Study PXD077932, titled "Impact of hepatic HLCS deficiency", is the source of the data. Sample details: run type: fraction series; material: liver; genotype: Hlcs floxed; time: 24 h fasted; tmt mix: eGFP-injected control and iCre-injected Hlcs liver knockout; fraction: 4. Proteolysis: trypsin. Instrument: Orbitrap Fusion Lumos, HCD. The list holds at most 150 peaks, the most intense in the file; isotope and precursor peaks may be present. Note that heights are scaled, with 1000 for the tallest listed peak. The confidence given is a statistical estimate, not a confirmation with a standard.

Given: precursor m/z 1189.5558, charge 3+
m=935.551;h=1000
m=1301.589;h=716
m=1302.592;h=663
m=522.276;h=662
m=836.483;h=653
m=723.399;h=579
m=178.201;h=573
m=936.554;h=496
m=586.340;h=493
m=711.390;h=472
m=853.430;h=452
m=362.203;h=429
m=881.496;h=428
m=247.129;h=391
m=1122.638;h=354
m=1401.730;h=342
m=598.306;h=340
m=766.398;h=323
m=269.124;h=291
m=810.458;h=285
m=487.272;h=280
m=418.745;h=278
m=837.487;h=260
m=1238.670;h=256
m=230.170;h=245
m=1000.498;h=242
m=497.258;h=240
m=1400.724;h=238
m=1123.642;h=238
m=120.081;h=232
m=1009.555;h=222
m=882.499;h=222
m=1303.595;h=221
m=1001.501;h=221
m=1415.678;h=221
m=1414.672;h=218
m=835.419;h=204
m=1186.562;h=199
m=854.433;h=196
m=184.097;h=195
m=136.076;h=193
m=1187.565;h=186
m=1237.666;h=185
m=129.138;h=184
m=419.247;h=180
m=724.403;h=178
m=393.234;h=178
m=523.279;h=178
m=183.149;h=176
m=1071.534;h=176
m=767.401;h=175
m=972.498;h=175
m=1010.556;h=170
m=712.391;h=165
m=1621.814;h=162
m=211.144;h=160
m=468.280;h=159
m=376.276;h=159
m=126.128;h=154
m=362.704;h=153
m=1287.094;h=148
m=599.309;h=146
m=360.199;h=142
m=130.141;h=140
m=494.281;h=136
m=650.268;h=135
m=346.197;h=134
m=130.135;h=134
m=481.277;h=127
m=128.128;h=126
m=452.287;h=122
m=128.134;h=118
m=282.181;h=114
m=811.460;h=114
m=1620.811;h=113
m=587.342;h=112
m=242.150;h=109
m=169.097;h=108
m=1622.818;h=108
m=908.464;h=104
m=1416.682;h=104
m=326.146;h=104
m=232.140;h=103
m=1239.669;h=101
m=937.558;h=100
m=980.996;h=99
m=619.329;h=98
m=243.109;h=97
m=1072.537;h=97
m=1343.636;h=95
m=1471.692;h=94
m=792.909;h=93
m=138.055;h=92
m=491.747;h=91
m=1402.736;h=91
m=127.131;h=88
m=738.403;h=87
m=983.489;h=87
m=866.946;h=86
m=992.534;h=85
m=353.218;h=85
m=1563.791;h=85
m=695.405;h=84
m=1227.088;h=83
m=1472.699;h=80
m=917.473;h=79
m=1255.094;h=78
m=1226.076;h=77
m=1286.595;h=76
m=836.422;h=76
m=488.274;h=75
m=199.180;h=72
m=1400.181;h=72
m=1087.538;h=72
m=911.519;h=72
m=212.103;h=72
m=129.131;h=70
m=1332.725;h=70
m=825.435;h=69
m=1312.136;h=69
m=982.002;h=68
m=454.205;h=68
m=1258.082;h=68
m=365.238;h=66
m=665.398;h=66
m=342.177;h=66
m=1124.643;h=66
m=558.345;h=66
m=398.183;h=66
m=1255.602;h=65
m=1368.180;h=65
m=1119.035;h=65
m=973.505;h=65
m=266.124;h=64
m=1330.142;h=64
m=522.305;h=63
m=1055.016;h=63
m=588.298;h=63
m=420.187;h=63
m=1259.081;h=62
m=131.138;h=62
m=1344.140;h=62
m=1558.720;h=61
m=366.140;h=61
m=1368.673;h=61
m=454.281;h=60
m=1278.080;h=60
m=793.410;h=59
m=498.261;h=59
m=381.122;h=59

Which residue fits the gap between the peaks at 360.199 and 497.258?
With a residue mass of 137.059, histidine (H) matches the gap of 137.059.

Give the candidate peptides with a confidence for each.
(tmt)-YEPFSFADDIGSNNC(cam)GYYDLQAVLTHQGR (very high, 99%)

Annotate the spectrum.
120.081 Imm-F
126.128 reporter
127.131 reporter
128.128 reporter
128.134 reporter
129.131 reporter
129.138 reporter
130.135 reporter
130.141 reporter
131.138 reporter
136.076 Imm-Y
230.170 intact tag
232.140 y2
242.150 int LQ
266.124 int HQ
360.199 y3
365.238 a1
381.122 int C(cam)GY
393.234 b1
494.281 a2
497.258 y4
498.261 y4 13C
522.276 b2
523.279 b2 13C
598.306 y5
599.309 y5 13C
619.329 b3
711.390 y6
712.391 y6 13C
738.403 a4
766.398 b4
767.401 b4 13C
810.458 y7
811.460 y7 13C
825.435 a5
835.419 b5-H2O
836.422 b5-H2O 13C
853.430 b5
854.433 b5 13C
881.496 y8
882.499 y8 13C
972.498 a6
973.505 a6 13C
992.534 y9-NH3
1000.498 b6
1001.501 b6 13C
1009.555 y9
1010.556 y9 13C
1071.534 b7
1072.537 b7 13C
1122.638 y10
1123.642 y10 13C
1124.643 y10 13C2
1186.562 b8
1187.565 b8 13C
1237.666 y11
1238.670 y11 13C
1239.669 y11 13C2
1301.589 b9
1302.592 b9 13C
1303.595 b9 13C2
1400.724 y12
1401.730 y12 13C
1402.736 y12 13C2
1414.672 b10
1415.678 b10 13C
1416.682 b10 13C2
1471.692 b11
1472.699 b11 13C
1558.720 b12
1563.791 y13
1620.811 y14
1621.814 y14 13C
1622.818 y14 13C2

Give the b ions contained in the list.
b1, b2, b3, b4, b5, b6, b7, b8, b9, b10, b11 and b12.

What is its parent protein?
Ubiquitin carboxyl-terminal hydrolase 14 (Usp14, Q9JMA1), residues 400 to 428.